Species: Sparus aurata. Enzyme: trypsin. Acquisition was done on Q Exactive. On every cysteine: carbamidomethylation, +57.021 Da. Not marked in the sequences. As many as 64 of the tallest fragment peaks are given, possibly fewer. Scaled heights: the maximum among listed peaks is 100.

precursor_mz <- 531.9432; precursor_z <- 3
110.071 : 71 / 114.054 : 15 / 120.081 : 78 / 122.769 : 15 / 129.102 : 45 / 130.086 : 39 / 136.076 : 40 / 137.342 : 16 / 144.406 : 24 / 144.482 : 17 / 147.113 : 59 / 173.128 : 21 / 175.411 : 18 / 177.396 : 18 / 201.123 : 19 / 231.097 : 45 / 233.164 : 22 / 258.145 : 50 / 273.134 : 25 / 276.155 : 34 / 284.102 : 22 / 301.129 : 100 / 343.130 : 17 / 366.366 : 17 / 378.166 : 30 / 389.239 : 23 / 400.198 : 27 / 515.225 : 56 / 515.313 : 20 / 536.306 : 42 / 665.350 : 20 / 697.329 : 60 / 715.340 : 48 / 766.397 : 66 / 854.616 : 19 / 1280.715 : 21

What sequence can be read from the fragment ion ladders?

The precursor has m/z 531.9432 and charge 3+, which gives a neutral mass of 1592.808 Da.

Beginning at water plus a proton (19.018), read the y ions from the C-terminus:
y1 147.113: +128.095 = K
y2 276.155: +129.042 = E
y3 389.239: +113.084 = L/I
y4 536.306: +147.067 = F
y5 665.350: +129.044 = E
y6 766.397: +101.047 = T
The last y ion falls 827.42 short of MH+, which corresponds to residues not identified by this step

Start at 1.007 (a proton) and follow the b series from the N-terminus:
b2 301.129: +300.122 = a mass that would fit H + Y, or N + W
b3 400.198: +99.069 = V
b4 515.225: +115.027 = D
b6 715.340: +200.115 = a mass that would fit L/I + S, or T + V

Between the cleavages of b 715.340 and y 766.397, by the precursor mass: 113.09 = L/I

Combined: [gap 300.122]VD[gap 200.115]LTEFLEK. These steps give only the mass of each gap. Leu and Ile weigh the same, so both are written L.

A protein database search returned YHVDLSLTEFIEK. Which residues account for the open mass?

300.122 = YH (calculated 300.122)
200.115 = LS (calculated 200.116)
Peptide mass: 1592.809 Da (calculated).

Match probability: 0.99
Ions assigned:
ion	m/z
y1	147.113
y2	276.155
y3	389.239
y4	536.306
y5	665.350
y6	766.397
b2	301.129
b3	400.198
b4	515.225
b6	715.340
y1-H2O	129.102
y1-NH3	130.086
y2-H2O	258.145
b6-H2O	697.329
a2	273.134
int(LS-CO)	173.128
int(LS)	201.123
int(TE)	231.097
int(TEF)	378.166
immonium H	110.071
immonium F	120.081
immonium Y	136.076